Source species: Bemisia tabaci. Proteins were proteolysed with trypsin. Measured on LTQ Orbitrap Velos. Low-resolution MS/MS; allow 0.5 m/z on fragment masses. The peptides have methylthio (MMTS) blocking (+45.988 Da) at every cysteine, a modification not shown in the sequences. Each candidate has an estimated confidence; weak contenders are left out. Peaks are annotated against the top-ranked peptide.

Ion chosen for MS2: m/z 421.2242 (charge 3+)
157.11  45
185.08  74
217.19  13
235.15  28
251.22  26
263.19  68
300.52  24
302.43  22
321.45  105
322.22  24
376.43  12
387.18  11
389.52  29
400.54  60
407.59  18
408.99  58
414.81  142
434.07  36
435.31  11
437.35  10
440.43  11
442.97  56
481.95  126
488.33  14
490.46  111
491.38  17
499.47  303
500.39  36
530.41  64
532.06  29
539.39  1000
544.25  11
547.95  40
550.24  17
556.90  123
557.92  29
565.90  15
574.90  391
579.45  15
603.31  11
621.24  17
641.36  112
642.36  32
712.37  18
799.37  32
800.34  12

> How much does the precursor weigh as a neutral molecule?
M = (m/z − 1.00728) × 3 = 1260.651 Da.

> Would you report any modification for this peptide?
No modifications to list.

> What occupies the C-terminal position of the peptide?
K (lysine).

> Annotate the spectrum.
y5 (641.36); y5 2+ (321.45); y7 (799.37); y7 2+ (400.54); y8 2+ (481.95); y9 2+ (539.39); y10 2+ (574.90); b2 (185.08); a2 (157.11); y5 M+1 (642.36); y7 M+1 (800.34)

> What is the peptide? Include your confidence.
#1 LADYSAPLHFK [99%]

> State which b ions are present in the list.
b2.

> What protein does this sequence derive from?
GH18 domain-containing protein (BEMITA_LOCUS10006, A0A9P0AF16), residues 251 to 261 (not unique: other genes encoding it, 1).

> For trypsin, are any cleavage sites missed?
Missed cleavages: none.

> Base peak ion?
The peak at m/z 539.39 is y9 2+: the last 9 residues (DYSAPLHFK), charge 2+.